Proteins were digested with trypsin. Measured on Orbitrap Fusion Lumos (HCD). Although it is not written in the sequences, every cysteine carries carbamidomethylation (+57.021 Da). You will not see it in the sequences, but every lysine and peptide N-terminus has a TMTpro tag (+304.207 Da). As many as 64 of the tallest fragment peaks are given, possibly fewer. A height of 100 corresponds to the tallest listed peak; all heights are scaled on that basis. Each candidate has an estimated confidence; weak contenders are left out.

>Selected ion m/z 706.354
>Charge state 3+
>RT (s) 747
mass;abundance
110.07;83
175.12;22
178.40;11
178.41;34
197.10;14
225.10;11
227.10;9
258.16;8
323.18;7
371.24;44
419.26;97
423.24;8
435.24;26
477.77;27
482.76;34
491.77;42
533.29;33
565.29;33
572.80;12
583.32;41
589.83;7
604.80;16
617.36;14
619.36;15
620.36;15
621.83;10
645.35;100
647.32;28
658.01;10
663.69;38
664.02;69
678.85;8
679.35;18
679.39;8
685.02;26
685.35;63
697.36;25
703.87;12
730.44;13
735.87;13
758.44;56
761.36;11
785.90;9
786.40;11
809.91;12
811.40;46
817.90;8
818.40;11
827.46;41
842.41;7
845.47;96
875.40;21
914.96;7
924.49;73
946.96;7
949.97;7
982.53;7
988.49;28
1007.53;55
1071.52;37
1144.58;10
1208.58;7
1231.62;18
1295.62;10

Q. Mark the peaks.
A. 110.07 is imm(H); 175.12 is y1; 197.10 is int SH-CO; 225.10 is int SH; 227.10 is int PE; 258.16 is y2-CH4SO; 371.24 is y3-CH4SO; 419.26 is b1; 435.24 is y3; 482.76 is b6-H2O++; 491.77 is b6++; 565.29 is b7++; 583.32 is y5-CH4SO; 617.36 is a3; 621.83 is b8++; 645.35 is b3; 647.32 is y5; 678.85 is b9++; 685.02 is parent-CH4SO+++; 685.35 is parent-CH4SO+++ iso1; 697.36 is y6-CH4SO; 730.44 is a4; 735.87 is b10++; 758.44 is b4; 761.36 is y6; 811.40 is y7-CH4SO; 827.46 is b5-H2O; 845.47 is b5; 875.40 is y7; 924.49 is y8-CH4SO; 982.53 is b6; 988.49 is y8; 1071.52 is y9-CH4SO; 1208.58 is y10-CH4SO; 1295.62 is y11-CH4SO

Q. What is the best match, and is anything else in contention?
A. NPEISHM(+15.99)LNNPDIM(+15.99)R
Confidence in the match: 0.99

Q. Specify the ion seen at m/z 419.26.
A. For m/z 419.26, the assignment is b1: the first residue (N), charge 1+.